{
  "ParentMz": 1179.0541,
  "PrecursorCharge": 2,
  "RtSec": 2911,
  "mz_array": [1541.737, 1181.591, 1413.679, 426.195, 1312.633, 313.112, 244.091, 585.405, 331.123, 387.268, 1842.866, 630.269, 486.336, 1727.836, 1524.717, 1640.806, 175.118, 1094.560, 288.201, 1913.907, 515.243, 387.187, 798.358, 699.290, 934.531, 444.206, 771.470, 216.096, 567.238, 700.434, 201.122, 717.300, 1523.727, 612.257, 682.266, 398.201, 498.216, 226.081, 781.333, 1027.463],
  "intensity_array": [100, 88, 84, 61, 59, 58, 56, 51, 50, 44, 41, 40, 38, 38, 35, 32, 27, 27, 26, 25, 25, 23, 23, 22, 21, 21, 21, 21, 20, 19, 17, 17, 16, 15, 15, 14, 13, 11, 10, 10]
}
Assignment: (cam)-GESLADSVQTMSC(cam)YADVVVLR
Probability correct: 0.40
Could also be: GE(cam)SLADSVQTMSC(cam)YADVVVLR, probability 0.30
These differ only in where the modification sits.
Fragment ions for the first candidate:
  1541.737 y13+
  1181.591 y10+
  1413.679 y12+
  426.195 b4-H2O+
  1312.633 y11+
  313.112 b3-H2O+
  244.091 b2+
  585.405 y5+
  331.123 b3+
  387.268 y3+
  1842.866 y16+
  630.269 b6+
  486.336 y4+
  1727.836 y15+
  1524.717 y13-NH3+
  1640.806 y14+
  175.118 y1+
  1094.560 y9+
  288.201 y2+
  1913.907 y17+
  515.243 b5+
  387.187 int SLAD
  798.358 b8-H2O+
  699.290 b7-H2O+
  934.531 y8+
  444.206 b4+
  771.470 y7+
  216.096 a2+
  700.434 y6+
  201.122 int SL
  717.300 b7+
  1523.727 y13-H2O+
  612.257 b6-H2O+
  226.081 b2-H2O+
  1027.463 b10-H2O+

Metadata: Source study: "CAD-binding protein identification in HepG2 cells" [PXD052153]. The sample was obtained from Homo sapiens. Experimental condition: strain: HepG2; material: cell lysate; genotype: stable expression of FLAG-tagged CAD; treatment: pull-down with bait FLAG-CAD; extract: anti-FLAG M2 affinity purification, on-bead tryptic digest. Proteins were digested with trypsin. Spectra were recorded on Q Exactive using HCD fragmentation.